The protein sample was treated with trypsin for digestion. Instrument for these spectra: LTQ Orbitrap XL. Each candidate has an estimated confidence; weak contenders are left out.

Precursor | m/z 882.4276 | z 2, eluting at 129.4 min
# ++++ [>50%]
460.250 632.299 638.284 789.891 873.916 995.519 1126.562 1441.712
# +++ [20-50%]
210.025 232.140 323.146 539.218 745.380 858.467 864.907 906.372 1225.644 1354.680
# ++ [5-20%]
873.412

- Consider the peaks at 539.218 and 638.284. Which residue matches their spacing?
  Spacing 99.066 -> valine (V), residue mass 99.068.

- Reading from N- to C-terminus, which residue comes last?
  It is arginine (R).

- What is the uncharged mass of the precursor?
  1762.841 Da [(m/z − 1.00728) × 2].

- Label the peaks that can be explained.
  - y2 +GR, 232.140
- y4 +VE, 460.250
- y6 +GD, 632.299
- y7 +I, 745.380
- y8 +I, 858.467
- y9 +H, 995.519
- y10 +M, 1126.562
- y11 +V, 1225.644
- y12 +E, 1354.680
- y13 +S, 1441.712
- y14^2 +H, 789.891
- b3 +ANH, 323.146
- b5 +SE, 539.218
- b6 +V, 638.284
- b8 +MH, 906.372
- precursor-H2O^2, 873.412
- precursor-NH3^2, 873.916

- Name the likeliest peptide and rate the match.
  ANHSEVMHIIGDVEGR
Probability correct: 99%

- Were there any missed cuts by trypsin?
  Missed sites: 0.

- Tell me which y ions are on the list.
  y2, y4, y6, y7, y8, y9, y10, y11, y12, y13 and y14.

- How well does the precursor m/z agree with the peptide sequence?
  The m/z calculates to 882.4283, so the error is -0.8 ppm.